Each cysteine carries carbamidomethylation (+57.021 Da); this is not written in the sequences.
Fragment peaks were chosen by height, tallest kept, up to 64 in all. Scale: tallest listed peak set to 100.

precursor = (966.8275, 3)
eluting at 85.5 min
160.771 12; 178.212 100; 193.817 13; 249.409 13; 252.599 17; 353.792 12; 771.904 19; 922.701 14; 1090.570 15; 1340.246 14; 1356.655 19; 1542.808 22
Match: AVK(gg)NAIDDGCVVPGAGAVEVAM(ox)AEALIK [low]
Annotation: y16++ (771.904); y10 (1090.570); b12 (1356.655); y16 (1542.808)

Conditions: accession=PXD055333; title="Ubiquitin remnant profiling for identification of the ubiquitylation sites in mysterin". Sample from Homo sapiens. Recorded for this sample: strain: HEK293T; material: cells; genotype: mysterin RING finger mutant (H4014N) overexpression; extract: K-ε-GG ubiquitin remnant peptide enrichment. enzyme=trypsin. Instrument: Orbitrap Fusion Lumos (fragmentation by HCD).